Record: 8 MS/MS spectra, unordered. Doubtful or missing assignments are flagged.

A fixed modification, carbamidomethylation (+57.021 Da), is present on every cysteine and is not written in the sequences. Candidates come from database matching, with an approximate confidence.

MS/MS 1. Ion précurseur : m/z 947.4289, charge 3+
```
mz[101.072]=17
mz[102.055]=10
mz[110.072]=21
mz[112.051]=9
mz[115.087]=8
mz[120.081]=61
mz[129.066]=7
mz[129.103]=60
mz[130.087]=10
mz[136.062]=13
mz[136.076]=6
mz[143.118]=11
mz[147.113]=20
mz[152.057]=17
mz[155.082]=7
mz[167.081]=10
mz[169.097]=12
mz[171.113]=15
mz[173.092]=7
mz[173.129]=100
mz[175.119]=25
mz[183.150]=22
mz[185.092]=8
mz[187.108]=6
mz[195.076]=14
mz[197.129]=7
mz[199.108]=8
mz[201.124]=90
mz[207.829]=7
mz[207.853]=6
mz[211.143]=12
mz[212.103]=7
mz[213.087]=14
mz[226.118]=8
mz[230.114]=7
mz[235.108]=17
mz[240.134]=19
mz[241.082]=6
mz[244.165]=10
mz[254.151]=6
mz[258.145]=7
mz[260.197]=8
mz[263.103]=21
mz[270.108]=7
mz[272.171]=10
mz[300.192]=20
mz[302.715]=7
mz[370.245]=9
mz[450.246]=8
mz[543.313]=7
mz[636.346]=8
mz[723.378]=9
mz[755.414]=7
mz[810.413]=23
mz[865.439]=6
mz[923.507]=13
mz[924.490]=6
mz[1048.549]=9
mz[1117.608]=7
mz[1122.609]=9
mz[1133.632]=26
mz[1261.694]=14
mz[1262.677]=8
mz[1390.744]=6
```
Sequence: TVVAS[Phospho]SNNSEDEHEGAPLLSSSVFQR - long shot; else TVVASS[Phospho]NNSEDEHEGAPLLSSSVFQR - long shot; else TVVASSNNS[Phospho]EDEHEGAPLLSSSVFQR - long shot
Same sequence; the site is what is uncertain.
Fragment assignments (first sequence): 101.07 -> immonium Q | 102.06 -> immonium E | 110.07 -> immonium H | 120.08 -> immonium F | 129.07 -> GA internal | 143.12 -> VA-CO internal | 169.10 -> AP internal | 171.11 -> VA internal | 173.13 -> a2 | 175.12 -> y1 | 183.15 -> PL-CO internal | 187.11 -> SV internal | 201.12 -> b2 | 211.14 -> PL internal | 226.12 -> GAP internal | 300.19 -> b3 | 450.25 -> y3 | 636.35 -> y5 | 723.38 -> y6 | 810.41 -> y7 | 1133.63 -> y10 | 1261.69 -> y12 | 1390.74 -> y13

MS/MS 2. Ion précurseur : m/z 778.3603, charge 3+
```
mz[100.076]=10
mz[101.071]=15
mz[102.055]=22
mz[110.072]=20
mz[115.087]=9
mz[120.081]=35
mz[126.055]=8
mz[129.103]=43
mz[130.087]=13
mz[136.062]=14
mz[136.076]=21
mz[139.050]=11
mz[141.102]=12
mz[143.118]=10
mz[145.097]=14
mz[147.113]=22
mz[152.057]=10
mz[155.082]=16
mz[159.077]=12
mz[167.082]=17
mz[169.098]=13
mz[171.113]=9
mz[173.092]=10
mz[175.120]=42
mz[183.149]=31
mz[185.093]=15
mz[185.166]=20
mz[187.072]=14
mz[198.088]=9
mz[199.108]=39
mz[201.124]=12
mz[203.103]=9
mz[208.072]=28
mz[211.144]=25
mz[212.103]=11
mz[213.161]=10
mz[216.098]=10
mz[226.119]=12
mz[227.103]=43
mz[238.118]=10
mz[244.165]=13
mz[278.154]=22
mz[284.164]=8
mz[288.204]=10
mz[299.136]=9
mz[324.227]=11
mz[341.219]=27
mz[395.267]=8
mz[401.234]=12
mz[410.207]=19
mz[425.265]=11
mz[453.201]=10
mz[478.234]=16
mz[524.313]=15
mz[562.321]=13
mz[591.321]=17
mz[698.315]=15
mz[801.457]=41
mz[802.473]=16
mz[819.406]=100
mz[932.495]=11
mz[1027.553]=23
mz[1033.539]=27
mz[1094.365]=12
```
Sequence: ATTGT[Phospho]GTGSASQTVTIPCHHIR - long shot; else ATT[Phospho]GTGTGSASQTVTIPCHHIR - long shot; else ATTGTGT[Phospho]GSASQTVTIPCHHIR - long shot; else ATTGTGTGSAS[Phospho]QTVTIPCHHIR - long shot
Same sequence; the site is what is uncertain.
Fragment assignments (first sequence): 101.07 -> immonium Q | 110.07 -> immonium H | 145.10 -> a2 | 155.08 -> b2-H2O | 173.09 -> b2 | 175.12 -> y1 | 198.09 -> GTG-H2O internal | 216.10 -> GTG internal | 288.20 -> y2 | 410.21 -> y6²⁺ | 425.27 -> y3 | 562.32 -> y4 | 819.41 -> y6 | 932.50 -> y7 | 1033.54 -> y8

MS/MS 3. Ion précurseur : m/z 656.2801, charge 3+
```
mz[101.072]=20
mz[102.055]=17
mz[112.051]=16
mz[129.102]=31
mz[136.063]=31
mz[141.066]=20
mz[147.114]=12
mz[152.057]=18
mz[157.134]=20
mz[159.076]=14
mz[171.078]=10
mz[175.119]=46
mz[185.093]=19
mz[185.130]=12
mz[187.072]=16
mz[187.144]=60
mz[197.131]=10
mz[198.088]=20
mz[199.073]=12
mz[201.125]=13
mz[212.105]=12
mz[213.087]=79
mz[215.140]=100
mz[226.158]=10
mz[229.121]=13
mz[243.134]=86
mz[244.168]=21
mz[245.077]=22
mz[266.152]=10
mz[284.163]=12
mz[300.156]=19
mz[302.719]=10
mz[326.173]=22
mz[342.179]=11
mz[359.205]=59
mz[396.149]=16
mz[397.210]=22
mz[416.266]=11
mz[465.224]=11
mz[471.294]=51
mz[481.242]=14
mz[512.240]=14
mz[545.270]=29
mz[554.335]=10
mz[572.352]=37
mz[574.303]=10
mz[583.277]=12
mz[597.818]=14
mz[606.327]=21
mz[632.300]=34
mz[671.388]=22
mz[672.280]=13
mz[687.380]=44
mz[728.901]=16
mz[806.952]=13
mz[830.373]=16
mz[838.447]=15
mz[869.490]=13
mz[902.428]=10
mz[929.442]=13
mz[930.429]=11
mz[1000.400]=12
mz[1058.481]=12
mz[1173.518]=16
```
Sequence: ADPDIAIDEVS[Phospho]ESGEPSR - near certain
Bond coverage: 7 of 17; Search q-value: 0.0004
Fragment assignments: 102.06 -> immonium E | 159.08 -> a2 | 175.12 -> y1 | 187.07 -> b2 | 300.16 -> DIA internal | 326.17 -> PDI internal | 342.18 -> y3-NH3 | 359.21 -> y3 | 397.21 -> PDIA internal | 465.22 -> y9-H3PO4²⁺ | 512.24 -> b5 | 545.27 -> y5 | 583.28 -> b6 | 632.30 -> y6 | 830.37 -> y8-H3PO4 | 929.44 -> y9-H3PO4 | 1058.48 -> y10-H3PO4 | 1173.52 -> y11-H3PO4

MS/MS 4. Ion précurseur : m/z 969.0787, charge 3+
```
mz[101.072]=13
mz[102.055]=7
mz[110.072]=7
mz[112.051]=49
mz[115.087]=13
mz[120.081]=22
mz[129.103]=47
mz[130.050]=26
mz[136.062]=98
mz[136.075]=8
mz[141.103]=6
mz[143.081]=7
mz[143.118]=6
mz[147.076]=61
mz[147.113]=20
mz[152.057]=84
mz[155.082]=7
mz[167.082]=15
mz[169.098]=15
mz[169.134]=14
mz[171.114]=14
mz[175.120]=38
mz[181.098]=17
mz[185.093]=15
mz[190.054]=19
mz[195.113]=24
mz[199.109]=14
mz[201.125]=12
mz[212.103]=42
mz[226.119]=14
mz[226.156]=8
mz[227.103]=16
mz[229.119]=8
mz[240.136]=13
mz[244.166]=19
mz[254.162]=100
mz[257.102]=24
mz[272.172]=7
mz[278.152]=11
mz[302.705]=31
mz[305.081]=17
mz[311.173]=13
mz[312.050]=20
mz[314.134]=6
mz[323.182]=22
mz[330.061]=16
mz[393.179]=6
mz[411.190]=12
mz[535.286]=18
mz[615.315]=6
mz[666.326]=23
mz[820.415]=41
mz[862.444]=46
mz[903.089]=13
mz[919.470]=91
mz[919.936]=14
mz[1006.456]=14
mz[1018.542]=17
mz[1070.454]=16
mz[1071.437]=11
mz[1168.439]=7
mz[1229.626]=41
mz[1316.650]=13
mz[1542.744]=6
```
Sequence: RPSGGS[Phospho]MM[Oxidation]GQT[Phospho]PPESPNVGPVMGTTTR - long shot; else RPS[Phospho]GGSM[Oxidation]MGQT[Phospho]PPESPNVGPVMGTTTR - long shot; else RPSGGS[Phospho]M[Oxidation]MGQT[Phospho]PPESPNVGPVMGTTTR - long shot; else RPS[Phospho]GGS[Phospho]M[Oxidation]MGQTPPESPNVGPVMGTTTR - long shot
Same sequence; the site is what is uncertain.
Fragment assignments (first sequence): 101.07 -> immonium Q | 102.06 -> immonium E | 175.12 -> y1 | 254.16 -> b2 | 311.17 -> PNV internal | 314.13 -> PES internal | 323.18 -> b3-H2O | 411.19 -> PPES internal | 535.29 -> y5 | 615.32 -> y12²⁺ | 666.33 -> y6 | 820.42 -> y16²⁺ | 862.44 -> y8 | 919.47 -> y9 | 1018.54 -> y10 | 1168.44 -> b11-H3PO4 | 1229.63 -> y12 | 1316.65 -> y13 | 1542.74 -> y15

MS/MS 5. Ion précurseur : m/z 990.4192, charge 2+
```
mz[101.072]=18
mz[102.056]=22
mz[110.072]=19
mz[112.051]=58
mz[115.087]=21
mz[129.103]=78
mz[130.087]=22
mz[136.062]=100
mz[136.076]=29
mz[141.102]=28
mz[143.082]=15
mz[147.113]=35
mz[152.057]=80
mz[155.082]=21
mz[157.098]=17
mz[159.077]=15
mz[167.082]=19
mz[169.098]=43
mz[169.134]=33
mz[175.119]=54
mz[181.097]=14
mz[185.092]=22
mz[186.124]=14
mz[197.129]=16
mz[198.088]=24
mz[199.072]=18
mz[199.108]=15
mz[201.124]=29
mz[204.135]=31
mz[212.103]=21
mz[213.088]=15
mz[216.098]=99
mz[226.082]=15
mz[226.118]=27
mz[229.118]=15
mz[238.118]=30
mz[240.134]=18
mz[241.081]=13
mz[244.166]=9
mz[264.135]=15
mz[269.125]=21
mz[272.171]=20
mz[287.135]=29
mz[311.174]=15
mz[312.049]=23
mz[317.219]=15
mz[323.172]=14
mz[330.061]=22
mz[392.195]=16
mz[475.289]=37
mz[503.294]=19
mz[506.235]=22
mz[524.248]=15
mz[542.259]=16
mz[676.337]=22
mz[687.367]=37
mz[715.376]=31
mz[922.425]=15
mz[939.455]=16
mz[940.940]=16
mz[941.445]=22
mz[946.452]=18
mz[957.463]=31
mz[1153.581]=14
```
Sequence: NTASS[Phospho]VATLS[Phospho]SNPDGTLGK - toss-up; else NTASS[Phospho]VATLSS[Phospho]NPDGTLGK - long shot; else NTAS[Phospho]SVATLS[Phospho]SNPDGTLGK - long shot; else NTASSVAT[Phospho]LSS[Phospho]NPDGTLGK - long shot
Same sequence; the site is what is uncertain.
Fragment assignments (first sequence): 129.10 -> y1-H2O | 130.09 -> y1-NH3 | 147.11 -> y1 | 186.12 -> y2-H2O | 198.09 -> b2-H2O | 199.07 -> b2-NH3 | 204.14 -> y2 | 216.10 -> b2 | 269.13 -> b3-H2O | 287.14 -> b3 | 317.22 -> y3 | 475.29 -> y5 | 542.26 -> b6-H3PO4 | 687.37 -> y7 | 957.46 -> y10-H3PO4

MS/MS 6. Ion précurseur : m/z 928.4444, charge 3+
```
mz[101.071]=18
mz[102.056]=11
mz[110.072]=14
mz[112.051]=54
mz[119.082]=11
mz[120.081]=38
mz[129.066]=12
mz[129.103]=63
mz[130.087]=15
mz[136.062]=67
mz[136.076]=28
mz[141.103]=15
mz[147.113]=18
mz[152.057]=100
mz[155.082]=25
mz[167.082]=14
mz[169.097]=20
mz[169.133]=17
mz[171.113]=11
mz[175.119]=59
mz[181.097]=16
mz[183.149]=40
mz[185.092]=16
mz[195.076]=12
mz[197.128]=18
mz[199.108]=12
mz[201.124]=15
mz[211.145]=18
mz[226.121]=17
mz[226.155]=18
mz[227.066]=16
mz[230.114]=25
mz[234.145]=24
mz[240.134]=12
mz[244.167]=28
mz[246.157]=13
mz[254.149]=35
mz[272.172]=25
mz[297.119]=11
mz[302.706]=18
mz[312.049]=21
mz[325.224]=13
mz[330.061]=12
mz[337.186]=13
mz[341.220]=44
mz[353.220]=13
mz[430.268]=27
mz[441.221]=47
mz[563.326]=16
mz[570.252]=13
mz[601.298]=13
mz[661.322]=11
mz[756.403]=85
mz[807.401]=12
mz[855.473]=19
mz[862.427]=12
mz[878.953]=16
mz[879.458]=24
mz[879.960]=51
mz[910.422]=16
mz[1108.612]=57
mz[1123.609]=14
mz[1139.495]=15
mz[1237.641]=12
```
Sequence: ASRGS[Phospho]PPPPET[Phospho]PIVEPGVVPGGGIEAR - likely; else AS[Phospho]RGSPPPPET[Phospho]PIVEPGVVPGGGIEAR - long shot
Same sequence; the site is what is uncertain.
Fragment assignments (first sequence): 102.06 -> immonium E | 175.12 -> y1 | 246.16 -> y2 | 254.15 -> PGV internal | 353.22 -> PGVV internal | 441.22 -> b5-H3PO4 | 570.25 -> b11-H3PO4²⁺ | 756.40 -> y8 | 855.47 -> y9 | 1108.61 -> y12 | 1139.50 -> b11-H3PO4 | 1237.64 -> y13

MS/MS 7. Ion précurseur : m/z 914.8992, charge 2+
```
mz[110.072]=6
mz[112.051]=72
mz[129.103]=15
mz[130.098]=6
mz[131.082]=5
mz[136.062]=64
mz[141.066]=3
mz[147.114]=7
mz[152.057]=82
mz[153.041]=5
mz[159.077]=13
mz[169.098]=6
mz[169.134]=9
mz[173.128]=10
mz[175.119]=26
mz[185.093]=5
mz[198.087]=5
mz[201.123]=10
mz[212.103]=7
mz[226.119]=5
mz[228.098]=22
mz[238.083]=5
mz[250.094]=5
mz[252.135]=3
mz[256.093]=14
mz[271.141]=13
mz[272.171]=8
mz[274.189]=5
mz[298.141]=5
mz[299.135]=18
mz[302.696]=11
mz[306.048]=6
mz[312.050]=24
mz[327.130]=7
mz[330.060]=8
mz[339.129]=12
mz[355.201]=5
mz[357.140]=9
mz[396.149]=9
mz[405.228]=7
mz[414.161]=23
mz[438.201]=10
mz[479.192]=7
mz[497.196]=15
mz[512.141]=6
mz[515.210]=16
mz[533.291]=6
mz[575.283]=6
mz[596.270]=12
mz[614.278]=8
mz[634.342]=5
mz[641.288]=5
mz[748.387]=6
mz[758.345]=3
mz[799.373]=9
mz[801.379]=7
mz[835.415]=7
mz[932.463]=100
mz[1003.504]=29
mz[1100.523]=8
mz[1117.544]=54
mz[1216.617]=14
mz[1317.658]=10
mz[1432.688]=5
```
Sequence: SAS[Phospho]ADTVNAPSNTQMVR - very likely
Bond coverage: 14 of 16; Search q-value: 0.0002
Fragment assignments: 131.08 -> a2 | 141.07 -> b2-H2O | 159.08 -> b2 | 169.10 -> AP internal | 173.13 -> TV-CO internal | 175.12 -> y1 | 185.09 -> PS internal | 201.12 -> TV internal | 228.10 -> b3-H3PO4 | 274.19 -> y2 | 299.14 -> b4-H3PO4 | 405.23 -> y3 | 414.16 -> b5-H3PO4 | 512.14 -> b5 | 515.21 -> b6-H3PO4 | 533.29 -> y4 | 614.28 -> b7-H3PO4 | 634.34 -> y5 | 748.39 -> y6 | 799.37 -> b9-H3PO4 | 835.42 -> y7 | 932.46 -> y8 | 1003.50 -> y9 | 1100.52 -> y10-NH3 | 1117.54 -> y10 | 1216.62 -> y11 | 1317.66 -> y12 | 1432.69 -> y13

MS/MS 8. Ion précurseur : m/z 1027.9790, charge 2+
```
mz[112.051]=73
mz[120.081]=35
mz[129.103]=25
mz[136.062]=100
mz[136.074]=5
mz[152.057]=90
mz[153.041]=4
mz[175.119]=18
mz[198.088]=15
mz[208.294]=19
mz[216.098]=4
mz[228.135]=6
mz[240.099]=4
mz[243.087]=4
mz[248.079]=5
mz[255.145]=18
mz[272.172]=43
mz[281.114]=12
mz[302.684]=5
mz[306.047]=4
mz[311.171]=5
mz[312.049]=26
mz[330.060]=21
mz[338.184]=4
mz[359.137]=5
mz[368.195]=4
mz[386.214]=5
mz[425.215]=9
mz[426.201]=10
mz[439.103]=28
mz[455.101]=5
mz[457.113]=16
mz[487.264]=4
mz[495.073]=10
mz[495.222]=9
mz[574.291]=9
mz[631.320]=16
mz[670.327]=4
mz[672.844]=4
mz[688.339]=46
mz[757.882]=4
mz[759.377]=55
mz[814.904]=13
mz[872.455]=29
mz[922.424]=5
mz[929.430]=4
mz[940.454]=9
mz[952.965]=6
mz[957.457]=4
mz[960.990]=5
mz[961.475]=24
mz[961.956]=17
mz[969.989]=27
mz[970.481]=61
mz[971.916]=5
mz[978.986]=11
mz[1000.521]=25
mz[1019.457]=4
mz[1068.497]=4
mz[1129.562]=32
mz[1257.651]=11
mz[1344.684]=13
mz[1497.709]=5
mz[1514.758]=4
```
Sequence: QSINS[Phospho]TSKEQLAGGSTNPR - toss-up; else QSINST[Phospho]SKEQLAGGSTNPR - toss-up
Same sequence; the site is what is uncertain.
Fragment assignments (first sequence): 175.12 -> y1 | 198.09 -> b2-H2O | 216.10 -> b2 | 255.15 -> y2-NH3 | 272.17 -> y2 | 311.17 -> b3-H2O | 386.21 -> y3 | 425.22 -> b4-H2O | 426.20 -> b4-NH3 | 487.26 -> y4 | 574.29 -> y5 | 631.32 -> y6 | 670.33 -> y7-H2O | 672.84 -> y13²⁺ | 688.34 -> y7 | 757.88 -> y15-H3PO4²⁺ | 759.38 -> y8 | 814.90 -> y16-H3PO4²⁺ | 872.46 -> y9 | 957.46 -> b9-H3PO4 | 978.99 -> prec-H3PO4²⁺ | 1000.52 -> y10 | 1019.46 -> prec-NH3²⁺ | 1129.56 -> y11 | 1257.65 -> y12 | 1344.68 -> y13 | 1514.76 -> y15-H3PO4

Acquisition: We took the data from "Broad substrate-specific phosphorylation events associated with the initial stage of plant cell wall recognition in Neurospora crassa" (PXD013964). Biological source: Neurospora crassa. The proteins were cleaved with trypsin. Note that the instrument was Q Exactive.